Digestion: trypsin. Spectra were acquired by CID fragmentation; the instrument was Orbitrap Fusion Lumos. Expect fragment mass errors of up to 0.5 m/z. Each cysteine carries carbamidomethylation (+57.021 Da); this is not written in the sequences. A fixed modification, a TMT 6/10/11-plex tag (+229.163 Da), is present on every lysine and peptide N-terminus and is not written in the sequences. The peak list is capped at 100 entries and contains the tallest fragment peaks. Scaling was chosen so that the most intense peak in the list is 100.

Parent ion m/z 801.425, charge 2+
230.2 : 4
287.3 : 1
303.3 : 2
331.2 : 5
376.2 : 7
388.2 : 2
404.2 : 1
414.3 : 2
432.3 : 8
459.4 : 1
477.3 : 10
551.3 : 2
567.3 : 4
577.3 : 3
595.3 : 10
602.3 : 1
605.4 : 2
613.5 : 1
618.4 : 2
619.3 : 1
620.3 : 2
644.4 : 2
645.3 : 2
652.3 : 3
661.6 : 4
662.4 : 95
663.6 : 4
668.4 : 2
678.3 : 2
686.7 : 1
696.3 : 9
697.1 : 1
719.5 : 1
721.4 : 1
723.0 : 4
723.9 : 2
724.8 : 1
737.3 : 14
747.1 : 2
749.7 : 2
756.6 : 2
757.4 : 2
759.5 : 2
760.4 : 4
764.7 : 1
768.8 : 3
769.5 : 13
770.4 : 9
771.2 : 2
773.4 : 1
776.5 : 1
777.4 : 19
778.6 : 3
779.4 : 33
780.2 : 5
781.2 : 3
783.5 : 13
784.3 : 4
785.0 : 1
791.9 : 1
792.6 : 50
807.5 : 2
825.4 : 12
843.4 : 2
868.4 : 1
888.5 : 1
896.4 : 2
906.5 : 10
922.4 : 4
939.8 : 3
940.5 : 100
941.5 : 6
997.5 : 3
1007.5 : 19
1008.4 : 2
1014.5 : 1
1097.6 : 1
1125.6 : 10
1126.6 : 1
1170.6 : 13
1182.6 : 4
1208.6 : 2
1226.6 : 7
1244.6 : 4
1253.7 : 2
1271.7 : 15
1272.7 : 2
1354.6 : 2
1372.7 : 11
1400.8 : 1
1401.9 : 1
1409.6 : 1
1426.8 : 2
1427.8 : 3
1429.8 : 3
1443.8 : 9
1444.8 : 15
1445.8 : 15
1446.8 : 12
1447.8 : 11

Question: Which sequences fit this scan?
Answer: TTYTEDGQTK
Probability correct: 0.99

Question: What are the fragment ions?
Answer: 940.5 is b6; 662.4 is y4; 792.6 is prec-H2O^2; 777.4 is y5; 1007.5 is y7; 1271.7 is y9; 1170.6 is y8; 825.4 is b5; 1125.6 is b8; 906.5 is y6; 477.3 is y2; 595.3 is b3; 696.3 is b4; 432.3 is b2; 1226.6 is b9; 376.2 is y1; 941.5 is b6 iso1; 331.2 is b1; 567.3 is a3; 760.4 is y5-NH3; 663.6 is y4 iso1; 922.4 is b6-H2O; 778.6 is y5 iso1; 577.3 is b3-H2O; 997.5 is b7; 644.4 is y4-H2O; 414.3 is b2-H2O; 1208.6 is b9-H2O; 759.5 is y5-H2O; 807.5 is b5-H2O; 1008.4 is y7 iso1; 1272.7 is y9 iso1; 1126.6 is b8 iso1